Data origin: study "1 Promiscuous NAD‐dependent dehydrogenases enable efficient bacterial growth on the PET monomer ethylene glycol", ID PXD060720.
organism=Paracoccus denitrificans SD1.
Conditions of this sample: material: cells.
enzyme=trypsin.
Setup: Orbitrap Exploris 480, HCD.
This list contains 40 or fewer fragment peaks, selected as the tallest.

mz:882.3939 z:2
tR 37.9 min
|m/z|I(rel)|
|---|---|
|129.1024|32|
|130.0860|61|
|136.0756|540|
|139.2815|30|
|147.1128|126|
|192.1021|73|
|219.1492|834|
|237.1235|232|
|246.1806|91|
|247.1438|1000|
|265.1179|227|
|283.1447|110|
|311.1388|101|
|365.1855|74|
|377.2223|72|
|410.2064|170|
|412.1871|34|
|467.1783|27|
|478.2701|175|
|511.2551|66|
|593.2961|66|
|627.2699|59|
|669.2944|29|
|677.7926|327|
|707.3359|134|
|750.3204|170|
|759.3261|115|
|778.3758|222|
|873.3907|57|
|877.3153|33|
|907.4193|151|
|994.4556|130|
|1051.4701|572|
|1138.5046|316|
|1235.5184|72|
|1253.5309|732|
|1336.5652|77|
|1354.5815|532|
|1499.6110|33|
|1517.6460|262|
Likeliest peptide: VFYTN[+0.9840]SGSEANDTMVK (confidence 0.99)
Chemical formula: C75H114N18O29S
Calculated monoisotopic mass: 1762.7720 Da
Mass error: +0.7 ppm
Intensity explained: 97%
Cleavages seen: 14 of 15
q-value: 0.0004
Neutral mass: 1762.773 Da
Residues the ladder does not order: V1-F2
Matched peaks:
147.11  y1
246.18  y2
377.22  y3
478.27  y4
593.30  y5
707.34  y6
778.38  y7
907.42  y8
994.46  y9
1051.47  y10
1138.50  y11
1253.53  y12
627.27  y12^2
1354.58  y13
677.79  y13^2
1517.65  y14
759.33  y14^2
247.14  b2
410.21  b3
511.26  b4
129.10  y1-H2O
130.09  y1-NH3
1235.52  y12-H2O
1336.57  y13-H2O
750.32  y14-H2O^2
219.15  a2
873.39  p-H2O^2
237.12  int(YT-CO)
265.12  int(YT)
283.14  int(FY-CO)
311.14  int(FY)
412.19  int(FYT)
467.18  int(YTN[+0.9840]S)
136.08  imm Y